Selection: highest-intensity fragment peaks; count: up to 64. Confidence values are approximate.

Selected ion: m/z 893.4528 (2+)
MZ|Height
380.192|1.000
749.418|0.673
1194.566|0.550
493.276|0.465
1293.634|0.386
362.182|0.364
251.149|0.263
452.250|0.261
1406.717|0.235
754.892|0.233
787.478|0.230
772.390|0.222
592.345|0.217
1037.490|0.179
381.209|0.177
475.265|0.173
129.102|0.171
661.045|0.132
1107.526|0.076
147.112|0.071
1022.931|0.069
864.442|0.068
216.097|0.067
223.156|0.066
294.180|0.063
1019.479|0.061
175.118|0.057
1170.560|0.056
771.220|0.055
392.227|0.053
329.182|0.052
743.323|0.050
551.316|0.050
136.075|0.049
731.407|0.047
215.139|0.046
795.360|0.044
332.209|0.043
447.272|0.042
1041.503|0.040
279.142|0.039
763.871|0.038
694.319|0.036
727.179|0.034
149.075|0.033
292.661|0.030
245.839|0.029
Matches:
1) EIHLVSNEDPTVASFK, 99%
Mods: none
Elemental formula: C79H124N20O27
Mass error: -1.9 ppm
Intensity explained: 80%
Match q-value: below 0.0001
Source protein: Protein mono-ADP-ribosyltransferase PARP9 (Parp9, Q8CAS9)
Protein positions: 276-291
Species: Mus musculus
Measured neutral mass: 1784.891 Da
Annotation:
y1 +K	147.112
y2 +F	294.180
y3 +S	381.209
y4 +A	452.250
y5 +V	551.316
y7 +PT	749.418
y8 +D	864.442
y10 +NE	1107.526
y11 +S	1194.566
y12 +V	1293.634
y13 +L	1406.717
y14++ +H	772.390
b3 +EIH	380.192
b4 +L	493.276
b5 +V	592.345
b9	1037.490
y1-H2O	129.102
y7-H2O	731.407
y14-NH3++	763.871
b3-H2O	362.182
b4-H2O	475.265
b9-H2O	1019.479
a2	215.139
internal IH-CO	223.156
internal IH	251.149

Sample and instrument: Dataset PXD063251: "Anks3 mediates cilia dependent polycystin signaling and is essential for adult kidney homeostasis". Sample: Mus musculus. Sample details: strain: Pkd1 flox/flox; Pax8rtTA; TetOCre; material: primary kidney cell culture; extract: anti-Anks3 immunoprecipitate, 75 kDa gel band. Protein cleavage by trypsin. Run on Q Exactive Plus.